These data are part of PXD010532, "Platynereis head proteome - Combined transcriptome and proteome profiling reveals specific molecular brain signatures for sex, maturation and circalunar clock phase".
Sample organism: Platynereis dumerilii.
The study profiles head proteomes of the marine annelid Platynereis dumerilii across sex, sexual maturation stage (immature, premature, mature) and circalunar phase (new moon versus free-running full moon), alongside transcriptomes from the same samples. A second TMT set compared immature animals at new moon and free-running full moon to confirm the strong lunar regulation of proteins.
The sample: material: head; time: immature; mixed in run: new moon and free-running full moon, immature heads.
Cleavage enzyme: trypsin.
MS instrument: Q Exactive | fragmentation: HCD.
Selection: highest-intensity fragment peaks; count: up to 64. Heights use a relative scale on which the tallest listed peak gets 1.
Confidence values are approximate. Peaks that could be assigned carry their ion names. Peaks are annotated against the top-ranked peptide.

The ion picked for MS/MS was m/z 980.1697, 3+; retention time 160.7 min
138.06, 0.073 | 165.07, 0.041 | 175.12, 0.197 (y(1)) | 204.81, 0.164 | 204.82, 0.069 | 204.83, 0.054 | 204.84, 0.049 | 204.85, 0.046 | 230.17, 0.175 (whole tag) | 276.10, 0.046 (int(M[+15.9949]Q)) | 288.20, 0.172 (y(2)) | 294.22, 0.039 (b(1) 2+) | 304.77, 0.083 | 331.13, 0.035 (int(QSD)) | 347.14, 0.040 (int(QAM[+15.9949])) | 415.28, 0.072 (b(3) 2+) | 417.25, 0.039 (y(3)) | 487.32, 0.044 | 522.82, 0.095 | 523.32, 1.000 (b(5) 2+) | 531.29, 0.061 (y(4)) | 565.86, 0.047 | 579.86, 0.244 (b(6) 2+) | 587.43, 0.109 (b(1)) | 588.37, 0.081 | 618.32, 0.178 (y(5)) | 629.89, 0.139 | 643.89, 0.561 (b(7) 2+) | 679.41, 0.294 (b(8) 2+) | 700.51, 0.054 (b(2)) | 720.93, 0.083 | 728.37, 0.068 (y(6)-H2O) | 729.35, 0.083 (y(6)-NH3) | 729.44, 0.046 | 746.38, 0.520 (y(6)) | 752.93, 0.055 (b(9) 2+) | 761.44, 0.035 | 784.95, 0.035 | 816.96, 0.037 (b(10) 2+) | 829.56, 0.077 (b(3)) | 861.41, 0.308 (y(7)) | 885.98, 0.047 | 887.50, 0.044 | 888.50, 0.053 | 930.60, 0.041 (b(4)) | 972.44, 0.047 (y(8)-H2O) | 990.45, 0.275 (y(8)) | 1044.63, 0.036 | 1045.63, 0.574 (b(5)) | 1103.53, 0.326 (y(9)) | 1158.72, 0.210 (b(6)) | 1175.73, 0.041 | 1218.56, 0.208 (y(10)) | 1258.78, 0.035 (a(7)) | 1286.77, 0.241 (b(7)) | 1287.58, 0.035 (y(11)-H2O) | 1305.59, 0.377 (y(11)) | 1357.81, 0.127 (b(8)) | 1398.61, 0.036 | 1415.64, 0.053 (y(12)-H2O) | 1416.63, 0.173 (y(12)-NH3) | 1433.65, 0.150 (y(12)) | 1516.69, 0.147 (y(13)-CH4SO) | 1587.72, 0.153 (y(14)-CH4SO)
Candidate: [+229.1629]-K[+229.1629]LETDIQAM[+15.9949]QSDLEDQSNELR with an M+1 precursor
Confidence: 99%
Competing matches: n/a
Bonds covered: 20 of 20
Measured neutral mass: 2937.487 Da (M+1 peak)